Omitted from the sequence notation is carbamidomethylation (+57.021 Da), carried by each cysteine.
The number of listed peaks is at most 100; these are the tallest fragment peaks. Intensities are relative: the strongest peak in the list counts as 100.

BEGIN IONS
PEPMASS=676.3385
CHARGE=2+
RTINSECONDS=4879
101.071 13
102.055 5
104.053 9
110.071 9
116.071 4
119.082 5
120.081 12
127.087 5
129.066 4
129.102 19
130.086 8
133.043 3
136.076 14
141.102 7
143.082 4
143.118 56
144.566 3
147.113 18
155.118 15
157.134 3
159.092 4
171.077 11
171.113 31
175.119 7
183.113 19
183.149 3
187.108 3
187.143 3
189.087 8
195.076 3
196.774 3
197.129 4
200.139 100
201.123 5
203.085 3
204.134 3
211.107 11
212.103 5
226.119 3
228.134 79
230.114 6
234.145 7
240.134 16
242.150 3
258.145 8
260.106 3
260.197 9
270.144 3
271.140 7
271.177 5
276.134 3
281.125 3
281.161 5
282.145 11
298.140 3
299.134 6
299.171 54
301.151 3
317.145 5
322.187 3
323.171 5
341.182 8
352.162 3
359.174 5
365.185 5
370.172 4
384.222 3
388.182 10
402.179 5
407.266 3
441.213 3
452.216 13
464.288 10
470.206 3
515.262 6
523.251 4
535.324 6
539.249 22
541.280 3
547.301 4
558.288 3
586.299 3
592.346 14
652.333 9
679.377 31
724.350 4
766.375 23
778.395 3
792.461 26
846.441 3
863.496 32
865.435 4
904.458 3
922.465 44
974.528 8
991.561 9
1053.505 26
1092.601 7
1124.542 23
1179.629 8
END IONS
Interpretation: NLAMGVNLSSMSK (prob. 0.99)
Modified residues: none
Molecular formula: C55H98N16O19S2
Backbone bonds with an ion: 11 of 12
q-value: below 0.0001
Protein's organism: Dicentrarchus labrax
Measured neutral mass: 1350.662 Da
Order not fixed by the main ion series: N1-L2
Matched peaks: {"104.053": "imm M", "129.102": "y1-H2O", "130.086": "y1-NH3", "147.113": "y1", "183.113": "int LS-H2O", "200.139": "a2", "201.123": "int LS", "203.085": "int AM", "211.107": "b2-NH3", "228.134": "b2", "234.145": "y2", "260.106": "int AMG", "271.140": "int GVN", "271.177": "a3", "281.161": "b3-H2O", "282.145": "b3-NH3", "299.171": "b3", "359.174": "int AMGV", "365.185": "y3", "384.222": "int GVNL", "402.179": "int MGVN", "452.216": "y4", "470.206": "b5-NH3", "539.249": "y5", "586.299": "b6", "652.333": "y6", "766.375": "y7", "865.435": "y8", "904.458": "y9-H2O", "922.465": "y9", "1053.505": "y10", "1124.542": "y11"}
Probably mixed in: AVSTQALSGAGFLK [z=2] - b2 171.113, b3 258.145, y2 260.197, y3 407.266, y4 464.288, y5 535.324, b6 558.288, y6 592.346, y7 679.377, y8 792.461, y9 863.496, y10 991.561, y11 1092.601, y12 1179.629

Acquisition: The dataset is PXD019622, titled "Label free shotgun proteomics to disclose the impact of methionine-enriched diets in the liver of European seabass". Sample: Dicentrarchus labrax. Conditions of this sample: material: liver; time: 85 days of feeding. Cleavage enzyme: trypsin. Instrument of acquisition: Q Exactive.